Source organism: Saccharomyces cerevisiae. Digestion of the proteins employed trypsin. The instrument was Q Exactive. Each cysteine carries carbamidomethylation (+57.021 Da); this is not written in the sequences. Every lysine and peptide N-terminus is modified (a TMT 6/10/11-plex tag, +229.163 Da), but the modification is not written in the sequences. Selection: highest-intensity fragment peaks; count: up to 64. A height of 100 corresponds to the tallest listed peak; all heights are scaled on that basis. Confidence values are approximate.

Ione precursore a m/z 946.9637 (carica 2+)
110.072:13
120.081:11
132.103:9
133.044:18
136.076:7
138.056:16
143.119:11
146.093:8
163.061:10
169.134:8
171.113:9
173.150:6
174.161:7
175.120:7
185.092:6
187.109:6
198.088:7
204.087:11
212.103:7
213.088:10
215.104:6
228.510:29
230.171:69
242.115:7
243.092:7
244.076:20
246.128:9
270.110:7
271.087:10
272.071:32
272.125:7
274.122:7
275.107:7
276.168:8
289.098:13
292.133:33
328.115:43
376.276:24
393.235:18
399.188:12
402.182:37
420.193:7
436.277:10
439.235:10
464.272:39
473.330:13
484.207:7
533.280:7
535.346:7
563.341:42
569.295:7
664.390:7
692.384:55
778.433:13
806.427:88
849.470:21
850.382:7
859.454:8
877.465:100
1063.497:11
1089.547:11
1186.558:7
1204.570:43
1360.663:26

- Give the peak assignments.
  y1 (132.103) | y2 (292.133) | y3 (420.193) | y4 (533.280) | b1 (393.235) | b2 (464.272) | b3 (563.341) | b4 (692.384) | b5 (806.427) | b6 (877.465) | b8 (1089.547) | b9 (1204.570) | b11 (1360.663) | y2-H2O (274.122) | y3-H2O (402.182) | b6-H2O (859.454) | b9-H2O (1186.558) | a2 (436.277) | a3 (535.346) | a4 (664.390) | a5 (778.433) | a6 (849.470) | AV-CO internal (143.119) | AV internal (171.113) | PD-CO internal (185.092) | DV-CO internal (187.109) | PD internal (213.088) | DV internal (215.104) | DVG internal (272.125) | QC internal (289.098) | PDD internal (328.115) | PDDVG internal (484.207) | imm C(cam) (133.044) | imm Y (136.076) | cleaved tag (230.171)

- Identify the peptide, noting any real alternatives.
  {"YAVENAPDDVGIQCL": 0.99}

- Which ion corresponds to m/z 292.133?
  The ion y2 accounts for m/z 292.133: the last 2 residues (CL), charge 1+.